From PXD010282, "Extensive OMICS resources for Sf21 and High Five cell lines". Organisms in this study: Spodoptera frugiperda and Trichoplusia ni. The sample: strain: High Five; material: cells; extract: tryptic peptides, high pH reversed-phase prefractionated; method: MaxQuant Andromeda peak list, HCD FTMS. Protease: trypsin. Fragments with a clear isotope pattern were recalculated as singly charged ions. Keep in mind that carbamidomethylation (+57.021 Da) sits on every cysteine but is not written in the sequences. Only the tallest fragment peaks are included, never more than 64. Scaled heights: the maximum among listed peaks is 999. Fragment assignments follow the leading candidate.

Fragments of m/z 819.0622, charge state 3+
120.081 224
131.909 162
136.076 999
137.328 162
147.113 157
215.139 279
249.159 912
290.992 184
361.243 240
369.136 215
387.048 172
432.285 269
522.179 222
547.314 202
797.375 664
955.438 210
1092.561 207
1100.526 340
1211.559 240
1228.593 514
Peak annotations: y1+ +K (147.113); y3+ +TL (361.243); y4+ +A (432.285); y5+ +D (547.314); y9+ (1100.526); y10+ +Q (1228.593); y10-NH3+ (1211.559); a2+ (249.159); TL internal (215.139); AHC internal (369.136); imm F (120.081); imm Y (136.076)
Ranking:
1. LYNNLAHCQLQFNEYDATLK [probable]
Modified residues: only the fixed ones
Monoisotopic mass: 2454.1638 Da
Mass error: +0.4 ppm
Explained intensity: 70%
Bonds covered: 6 of 19
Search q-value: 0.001
Measured neutral mass: 2454.165 Da
Residues the ladder does not order: L1-L10, F12-Y15, T18-L19